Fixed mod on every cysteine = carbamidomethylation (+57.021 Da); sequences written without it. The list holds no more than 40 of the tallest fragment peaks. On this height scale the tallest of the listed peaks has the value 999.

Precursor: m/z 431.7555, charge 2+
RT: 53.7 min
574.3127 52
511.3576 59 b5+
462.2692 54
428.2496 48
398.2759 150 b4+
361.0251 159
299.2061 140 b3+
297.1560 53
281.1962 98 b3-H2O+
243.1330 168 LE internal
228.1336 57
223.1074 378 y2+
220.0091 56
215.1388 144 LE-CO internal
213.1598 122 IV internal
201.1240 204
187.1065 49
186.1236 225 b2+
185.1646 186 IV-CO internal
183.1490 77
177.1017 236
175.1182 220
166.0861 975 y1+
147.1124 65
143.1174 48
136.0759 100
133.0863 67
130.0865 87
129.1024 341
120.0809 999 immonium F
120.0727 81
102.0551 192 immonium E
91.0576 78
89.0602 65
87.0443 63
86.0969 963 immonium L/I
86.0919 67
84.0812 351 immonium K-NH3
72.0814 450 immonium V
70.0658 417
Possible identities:
- GKIVLEGF (confident)
Modified residues: none | Neutral mass: 861.496 Da | Residues the ladder does not order: G1-K2

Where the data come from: Proteins were digested with trypsin. MS instrument: Q Exactive | fragmentation: HCD.